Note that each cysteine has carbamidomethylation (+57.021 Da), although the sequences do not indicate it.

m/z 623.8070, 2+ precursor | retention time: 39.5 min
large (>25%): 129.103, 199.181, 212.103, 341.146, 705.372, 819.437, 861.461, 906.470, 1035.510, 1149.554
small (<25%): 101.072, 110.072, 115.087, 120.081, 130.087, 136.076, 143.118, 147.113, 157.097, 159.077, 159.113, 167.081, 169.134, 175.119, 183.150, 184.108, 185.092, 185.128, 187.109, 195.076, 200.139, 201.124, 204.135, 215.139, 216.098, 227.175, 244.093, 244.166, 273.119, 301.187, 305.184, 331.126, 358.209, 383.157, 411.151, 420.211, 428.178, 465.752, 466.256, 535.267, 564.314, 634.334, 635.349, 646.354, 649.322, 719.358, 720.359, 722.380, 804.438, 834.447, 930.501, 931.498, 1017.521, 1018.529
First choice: PNESPSAFLER
How sure: 99%
Modified residues: none; Molecular formula: C54H83N15O19; Theoretical neutral mass: 1245.5990 Da; Precursor mass error: +0.4 ppm; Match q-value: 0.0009; Cleavage: one end was not made by the enzyme; Order taken from the database: F8-E10
Fragment matches:
120.081 → imm(F)
175.119 → y1
184.108 → a2
195.076 → b2-NH3
212.103 → b2
331.126 → int. NES
341.146 → b3
411.151 → b4-NH3
428.178 → b4
564.314 → y4
635.349 → y5
722.380 → y6
819.437 → y7
906.470 → y8
1035.510 → y9
1149.554 → y10

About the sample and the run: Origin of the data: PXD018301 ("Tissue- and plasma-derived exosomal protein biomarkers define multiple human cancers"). Species listed for the study: Homo sapiens and Mus musculus. Sample details: strain: AsPC-1 (pancreatic cancer cell line); material: exosomes from cell culture supernatant; extract: sequential ultracentrifugation, tryptic digest. Peptides were generated by digestion with trypsin. Fragmentation used: HCD.